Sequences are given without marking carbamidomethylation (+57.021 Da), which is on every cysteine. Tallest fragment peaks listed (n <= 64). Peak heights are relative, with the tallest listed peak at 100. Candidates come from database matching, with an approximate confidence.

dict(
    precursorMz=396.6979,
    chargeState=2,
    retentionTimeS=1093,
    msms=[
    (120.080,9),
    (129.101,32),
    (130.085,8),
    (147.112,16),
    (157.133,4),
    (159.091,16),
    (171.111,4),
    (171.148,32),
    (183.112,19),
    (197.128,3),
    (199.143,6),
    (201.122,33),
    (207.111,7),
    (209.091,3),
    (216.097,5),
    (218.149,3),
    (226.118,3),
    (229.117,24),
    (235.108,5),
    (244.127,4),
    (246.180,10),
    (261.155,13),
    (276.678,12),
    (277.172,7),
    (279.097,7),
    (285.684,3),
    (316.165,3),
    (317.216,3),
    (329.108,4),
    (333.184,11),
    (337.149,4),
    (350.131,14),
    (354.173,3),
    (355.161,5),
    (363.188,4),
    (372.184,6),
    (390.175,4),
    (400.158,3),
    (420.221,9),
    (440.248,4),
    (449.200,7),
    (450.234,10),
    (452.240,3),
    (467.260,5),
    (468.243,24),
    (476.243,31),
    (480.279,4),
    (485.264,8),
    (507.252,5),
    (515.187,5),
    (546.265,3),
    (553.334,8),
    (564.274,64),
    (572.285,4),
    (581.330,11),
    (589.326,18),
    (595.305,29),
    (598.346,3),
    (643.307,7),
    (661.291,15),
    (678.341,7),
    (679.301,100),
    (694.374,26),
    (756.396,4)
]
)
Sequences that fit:
#1 LDGSSWK (secure)
Intensity explained: 44%; Species: Caenorhabditis elegans; Neutral mass: 791.381 Da; Order not shown by the fragments: S5-W6
Fragment matches:
y1-H2O 129.101
y1-NH3 130.085
y1 147.112
imm. W 159.091
a2 201.122
b2 229.117
y2-NH3 316.165
b4-H2O 355.161
y3 420.221
y4 507.252
y5-H2O 546.265
y5 564.274
y6-H2O 661.291
y6 679.301

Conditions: Biological source: Caenorhabditis elegans. Conditions of this sample: material: embryos; treatment: heat stress (26 °C); extract: GFP-Trap immunoprecipitation. Cleavage enzyme: trypsin. The measurements used Orbitrap Exploris 480 as the mass spectrometer and HCD for fragmentation.